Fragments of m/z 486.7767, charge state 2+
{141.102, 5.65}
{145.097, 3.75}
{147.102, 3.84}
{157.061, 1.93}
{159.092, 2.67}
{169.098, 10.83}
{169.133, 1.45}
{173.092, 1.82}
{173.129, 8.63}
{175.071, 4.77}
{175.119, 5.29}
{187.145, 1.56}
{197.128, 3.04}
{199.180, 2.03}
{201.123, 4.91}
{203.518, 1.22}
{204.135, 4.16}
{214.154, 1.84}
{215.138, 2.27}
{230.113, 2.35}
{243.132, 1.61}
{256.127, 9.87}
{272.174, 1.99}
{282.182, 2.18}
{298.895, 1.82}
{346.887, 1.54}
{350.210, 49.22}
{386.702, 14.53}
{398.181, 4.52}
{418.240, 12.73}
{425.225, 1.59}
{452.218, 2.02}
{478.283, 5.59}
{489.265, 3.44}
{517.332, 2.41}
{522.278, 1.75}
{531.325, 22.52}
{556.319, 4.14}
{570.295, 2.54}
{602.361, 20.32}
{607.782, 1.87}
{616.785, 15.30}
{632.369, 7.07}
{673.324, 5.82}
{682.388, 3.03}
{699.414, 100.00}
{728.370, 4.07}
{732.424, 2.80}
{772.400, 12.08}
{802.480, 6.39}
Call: SSVPALGSVR [99%]
Modifications: none
Share of listed intensity explained: 63%
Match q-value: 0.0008
Protein match: Polyadenylation and cleavage factor homolog 4 (PCFS4, Q0WPF2)
Protein positions: 375-384
Organism: Arabidopsis thaliana
Order not fixed by the main ion series: G7-V9
Fragment matches: 141.102 = int PA-CO; 157.061 = b2-H2O; 169.098 = int PA; 169.133 = int VP-CO; 175.071 = b2; 175.119 = y1; 197.128 = int VP; 256.127 = b3-H2O; 282.182 = int PAL; 350.210 = y7^2; 418.240 = y4; 531.325 = y5; 602.361 = y6; 682.388 = y7-NH3; 699.414 = y7

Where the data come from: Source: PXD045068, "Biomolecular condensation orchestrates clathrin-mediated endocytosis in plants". Source species: Arabidopsis thaliana. Sample details: strain: PSB-D; material: cell suspension culture. The proteins had been digested by trypsin. The instrument was Q Exactive.